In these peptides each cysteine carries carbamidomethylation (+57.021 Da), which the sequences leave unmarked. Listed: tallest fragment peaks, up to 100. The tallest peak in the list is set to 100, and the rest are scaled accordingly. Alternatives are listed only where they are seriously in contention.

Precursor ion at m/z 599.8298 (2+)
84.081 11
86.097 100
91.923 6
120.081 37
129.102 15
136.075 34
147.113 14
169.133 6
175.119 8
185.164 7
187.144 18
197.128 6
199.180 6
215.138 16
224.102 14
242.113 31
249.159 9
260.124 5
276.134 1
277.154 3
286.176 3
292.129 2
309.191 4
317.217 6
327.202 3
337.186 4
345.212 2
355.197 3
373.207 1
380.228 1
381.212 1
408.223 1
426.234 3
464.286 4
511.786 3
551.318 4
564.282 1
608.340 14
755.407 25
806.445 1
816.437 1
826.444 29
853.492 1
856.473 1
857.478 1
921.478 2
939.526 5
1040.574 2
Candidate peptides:
1) GTTLAFGSFGIK (0.99)
PTMs: none | Elemental formula: C56H87N13O16 | Calculated mass: 1197.6394 Da | Precursor mass error: +4.7 ppm | Matched intensity: 76% | Backbone bonds with an ion: 9 of 11 | Neutral mass: 1197.645 Da
Ion assignments: 147.113: y1, 317.217: y3, 464.286: y4, 551.318: y5, 608.340: y6, 755.407: y7, 826.444: y8, 939.526: y9, 1040.574: y10, 260.124: b3, 373.207: b4, 129.102: y1-18, 511.786: y10-18(2+), 242.113: b3-18, 355.197: b4-18, 426.234: b5-18, 345.212: a4, 187.144: int TL-28, 197.128: int TL-18, 215.138: int TL, 276.134: int AFG, 286.176: int TLA, 292.129: int FGS, 84.081: K-17 immonium, 86.097: L/I immonium, 120.081: F immonium

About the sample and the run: Digested with trypsin. The instrument used was Q Exactive HF.